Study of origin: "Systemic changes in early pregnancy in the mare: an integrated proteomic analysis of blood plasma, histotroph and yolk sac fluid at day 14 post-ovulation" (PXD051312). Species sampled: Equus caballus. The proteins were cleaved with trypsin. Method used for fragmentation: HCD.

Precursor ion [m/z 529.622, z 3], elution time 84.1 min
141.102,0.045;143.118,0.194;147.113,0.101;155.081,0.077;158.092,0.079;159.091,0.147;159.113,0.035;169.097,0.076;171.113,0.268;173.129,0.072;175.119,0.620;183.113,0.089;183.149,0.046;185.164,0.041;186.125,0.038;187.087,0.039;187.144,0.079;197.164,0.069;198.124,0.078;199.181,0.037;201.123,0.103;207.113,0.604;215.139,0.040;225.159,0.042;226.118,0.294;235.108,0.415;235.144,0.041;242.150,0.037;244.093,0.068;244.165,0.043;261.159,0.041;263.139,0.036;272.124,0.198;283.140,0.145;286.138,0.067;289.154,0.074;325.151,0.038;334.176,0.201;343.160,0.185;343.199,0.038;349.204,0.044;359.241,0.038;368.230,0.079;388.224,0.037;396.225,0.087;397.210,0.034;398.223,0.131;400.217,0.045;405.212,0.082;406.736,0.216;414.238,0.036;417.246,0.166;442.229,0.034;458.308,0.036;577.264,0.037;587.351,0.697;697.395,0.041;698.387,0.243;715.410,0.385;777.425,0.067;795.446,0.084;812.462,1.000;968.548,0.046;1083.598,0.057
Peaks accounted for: 143.118 is internal-VA-CO, 158.092 is y1-NH3, 171.113 is internal-VA, 175.119 is y1, 198.124 is internal-PQ-CO, 207.113 is a2, 226.118 is internal-PQ, 235.108 is b2, 235.144 is internal-YV-CO, 263.139 is internal-YV, 272.124 is internal-VDG, 283.140 is internal-PQG, 286.138 is internal-AVD, 334.176 is b3, 343.160 is internal-AVDG, 349.204 is y6-H2O(2+), 396.225 is internal-PQGI, 398.223 is y7-NH3(2+), 400.217 is y3-NH3, 405.212 is b4, 406.736 is y7(2+), 417.246 is y3, 587.351 is y5, 697.395 is y6-H2O, 698.387 is y6-NH3, 715.410 is y6, 812.462 is y7, 968.548 is y9
Best match: AYVAVDGVPQGILER
Confidence: high
Mods: none
Chemical formula: C71H115N19O22
Calculated mass: 1585.8464 Da
Bonds covered: 9 of 14
Protein: Beta-galactosidase (GLB1, A0A3Q2ID54)
Protein positions: 455-469
Organism: Equus caballus
Observed mass: 1585.844 Da
Order not shown by the fragments: A1-Y2, V5-D6, G7-V8, G11-I12, L13-E14